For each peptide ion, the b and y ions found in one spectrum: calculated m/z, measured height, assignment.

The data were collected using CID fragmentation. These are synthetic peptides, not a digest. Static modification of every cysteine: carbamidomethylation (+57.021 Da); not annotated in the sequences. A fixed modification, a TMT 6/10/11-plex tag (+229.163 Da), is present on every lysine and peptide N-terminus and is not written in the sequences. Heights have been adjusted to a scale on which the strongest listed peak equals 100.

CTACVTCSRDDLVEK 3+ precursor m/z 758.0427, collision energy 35
376.276 8 y1
390.201 2 b1
491.249 2 b2
505.318 6 y2
562.286 3 b3
595.833 1 y8^2+
604.387 8 y3
663.302 3 b9^2+
675.848 2 y9^2+
717.471 26 y4
720.815 12 b10^2+
722.316 100 b4
726.372 10 y10^2+
775.906 2 y11^2+
778.329 43 b11^2+
821.385 7 b5
832.498 5 y5
834.871 2 b12^2+
855.921 4 y12^2+
884.405 3 b13^2+
891.440 5 y13^2+
922.432 4 b6
941.964 10 y14^2+
947.525 3 y6
948.926 10 b14^2+
1082.463 2 b7

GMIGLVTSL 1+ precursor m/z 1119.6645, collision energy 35
418.232 14 b2
531.316 21 b3
532.334 2 y5
588.338 36 b4
589.356 1 y6
701.422 79 b5
702.440 4 y7
800.490 100 b6
833.480 2 y8
901.538 55 b7
988.570 62 b8

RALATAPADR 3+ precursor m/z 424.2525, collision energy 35
175.119 20 y1
193.639 2 b1^2+
229.622 6 y4^2+
265.140 1 y5^2+
285.700 2 b3^2+
321.218 3 b4^2+
351.182 1 y7^2+
361.183 3 y3
371.742 5 b5^2+
386.271 1 b1
407.725 14 y8^2+
455.787 3 b7^2+
458.236 15 y4
491.306 11 b8^2+
529.273 4 y5
548.819 100 b9^2+
630.321 4 y6
701.358 1 y7
813.514 3 b6
814.442 3 y8

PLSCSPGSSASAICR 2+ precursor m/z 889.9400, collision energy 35
327.223 2 b1
335.150 2 y2
440.307 29 b2
448.234 3 y3
519.271 7 y4
527.339 22 b3
546.759 1 y11^2+
606.303 8 y5
626.774 3 y12^2+
670.290 4 y13^2+
677.340 8 y6
687.370 33 b4
764.372 11 y7
774.402 76 b5
851.404 8 y8
871.455 14 b6
908.425 12 y9
928.476 8 b7
1005.478 100 y10
1015.508 13 b8
1092.510 50 y11
1102.540 8 b9
1173.577 16 b10
1252.541 31 y12
1260.609 13 b11
1331.646 23 b12
1339.573 59 y13
1444.730 19 b13
1452.657 12 y14
1604.761 13 b14

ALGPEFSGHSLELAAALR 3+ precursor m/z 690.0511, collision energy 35
288.203 4 y2
301.207 11 b1
359.240 10 y3
414.291 15 b2
428.766 2 y8^2+
430.277 24 y4
471.313 18 b3
472.282 9 y9^2+
501.314 32 y5
540.812 36 y10^2+
563.298 65 b9^2+
568.366 6 b4
569.322 16 y11^2+
606.814 89 b10^2+
612.838 15 y12^2+
614.398 54 y6
663.356 29 b11^2+
697.408 51 b5
727.878 90 b12^2+
743.441 67 y7
750.894 2 y14^2+
784.420 45 b13^2+
799.420 10 y15^2+
819.938 29 b14^2+
827.931 14 y16^2+
844.477 27 b6
855.457 35 b15^2+
856.525 83 y8
884.473 12 y17^2+
890.975 12 b16^2+
931.509 29 b7
943.557 100 y9
947.517 19 b17^2+
988.530 67 b8
1080.616 8 y10
1125.589 1 b9
1137.637 9 y11
1224.670 15 y12

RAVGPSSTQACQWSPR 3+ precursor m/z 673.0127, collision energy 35
193.639 2 b1^2+
229.158 2 b2^2+
272.172 23 y2
273.145 3 y4^2+
278.692 3 b3^2+
307.203 6 b4^2+
337.174 1 y5^2+
355.729 6 b5^2+
359.204 31 y3
386.271 9 b1
399.245 10 b6^2+
417.190 4 y6^2+
442.761 17 b7^2+
452.708 1 y7^2+
457.308 11 b2
493.285 20 b8^2+
516.738 4 y8^2+
545.283 57 y4
556.377 17 b3
557.314 83 b9^2+
567.261 4 y9^2+
592.833 67 b10^2+
610.777 3 y10^2+
613.398 11 b4
654.294 13 y11^2+
702.820 3 y12^2+
710.451 2 b5
731.331 3 y13^2+
736.878 84 b12^2+
780.865 15 y14^2+
797.483 7 b6
816.383 45 y15^2+
829.917 43 b13^2+
833.372 83 y6
873.433 58 b14^2+
884.515 10 b7
904.409 100 y7
921.960 14 b15^2+
985.563 10 b8
1032.468 34 y8
1113.621 7 b9
1133.516 13 y9
1184.658 8 b10
1220.548 6 y10
1307.580 3 y11
1344.689 2 b11
1404.632 2 y12
1461.654 2 y13

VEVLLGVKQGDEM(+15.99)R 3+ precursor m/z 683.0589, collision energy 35
451.197 17 y3
632.829 8 y9^2+
648.936 25 b8^2+
670.434 8 b4
712.966 8 b9^2+
798.990 100 b11^2+
863.511 33 b12^2+

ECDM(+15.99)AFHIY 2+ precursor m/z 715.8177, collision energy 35
359.213 1 b1
432.224 4 y3
519.243 1 b2
536.715 17 y8^2+
568.739 100 b7^2+
579.293 2 y4
625.281 60 b8^2+
634.270 14 b3
781.306 1 b4
797.365 5 y6
852.343 6 b5
999.411 21 b6
1072.423 2 y8
1136.470 3 b7

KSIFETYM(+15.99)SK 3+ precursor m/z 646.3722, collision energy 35
294.218 5 b1^2+
305.675 2 y3^2+
337.734 18 b2^2+
376.276 25 y1
387.207 4 y4^2+
394.276 36 b3^2+
437.731 3 y5^2+
463.308 63 y2
467.810 30 b4^2+
502.252 1 y6^2+
532.331 100 b5^2+
575.786 2 y7^2+
582.855 94 b6^2+
587.428 7 b1
610.343 50 y3
632.328 13 y8^2+
664.387 92 b7^2+
674.460 3 b2
675.844 3 y9^2+
737.904 49 b8^2+
773.406 23 y4
781.420 11 b9^2+
787.544 9 b3
874.454 19 y5
934.613 7 b4
1003.497 7 y6
1063.655 12 b5
1150.565 7 y7
1164.703 6 b6
1327.766 1 b7

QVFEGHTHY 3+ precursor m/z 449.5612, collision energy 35
182.081 29 y1
279.127 17 y4^2+
307.638 45 y5^2+
319.140 7 y2
358.229 39 b1
372.159 8 y6^2+
420.188 18 y3
457.297 99 b2
464.248 10 b6^2+
495.227 1 y8^2+
514.772 13 b7^2+
557.247 14 y4
583.301 100 b8^2+
604.366 39 b3
614.268 54 y5
733.408 26 b4
743.311 35 y6
790.430 11 b5
890.379 4 y7
927.489 2 b6
1028.536 3 b7

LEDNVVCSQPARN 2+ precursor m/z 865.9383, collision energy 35
343.254 12 b1
457.252 11 y4
472.297 18 b2
515.759 3 y9^2+
585.310 3 y5
587.324 100 b3
672.342 8 y6
701.367 22 b4
799.912 100 b12^2+
800.435 63 b5
832.373 18 y7
899.504 26 b6
931.441 18 y8
1030.510 13 y9
1059.534 10 b7
1144.553 79 y10
1146.566 11 b8
1259.580 15 y11
1274.625 26 b9
1371.678 6 b10
1388.622 14 y12
1442.715 3 b11